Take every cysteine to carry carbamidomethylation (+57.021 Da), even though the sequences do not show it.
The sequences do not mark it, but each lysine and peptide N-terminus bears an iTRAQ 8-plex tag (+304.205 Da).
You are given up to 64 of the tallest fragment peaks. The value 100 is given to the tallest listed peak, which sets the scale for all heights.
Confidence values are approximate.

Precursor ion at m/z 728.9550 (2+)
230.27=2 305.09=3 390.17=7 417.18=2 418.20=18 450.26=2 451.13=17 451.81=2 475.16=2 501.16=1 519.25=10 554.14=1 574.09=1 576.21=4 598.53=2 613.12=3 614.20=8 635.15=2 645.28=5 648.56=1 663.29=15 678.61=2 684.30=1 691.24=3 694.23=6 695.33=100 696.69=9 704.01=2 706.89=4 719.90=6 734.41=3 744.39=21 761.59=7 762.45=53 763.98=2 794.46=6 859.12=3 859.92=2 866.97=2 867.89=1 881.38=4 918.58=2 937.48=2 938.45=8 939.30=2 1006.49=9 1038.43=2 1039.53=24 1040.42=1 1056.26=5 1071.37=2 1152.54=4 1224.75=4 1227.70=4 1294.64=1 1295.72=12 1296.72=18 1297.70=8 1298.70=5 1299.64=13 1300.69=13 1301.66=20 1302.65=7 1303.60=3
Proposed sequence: LTGSVPFK, probability 99%
Molecular formula: C54[13C]14H113N15[15N]2O17
Calculated monoisotopic mass: 1455.8911 Da
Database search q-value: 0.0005
Organism: Saccharomyces cerevisiae
Neutral mass: 1455.895 Da
Residues the ladder does not order: P6-F7
What each peak is:
- 390.17: a1
- 418.20: b1
- 451.13: y1
- 519.25: b2
- 576.21: b3
- 645.28: b4-18
- 663.29: b4
- 695.33: y3
- 719.90: prec-18^2+
- 734.41: a5
- 744.39: b5-18
- 762.45: b5
- 794.46: y4
- 881.38: y5
- 938.45: y6
- 939.30: y6 isotope
- 1006.49: b7
- 1039.53: y7
- 1040.42: y7 isotope

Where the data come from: Organism: Saccharomyces cerevisiae. Yeast digests labelled with TMTpro following the SL-TMT protocol; analysed on Orbitrap Fusion/Fusion Lumos by real-time search SPS-MS3 or high-resolution MS2. Protein digestion was performed with trypsin. The spectra were recorded with CID fragmentation. Expect fragment mass errors of up to 0.5 m/z.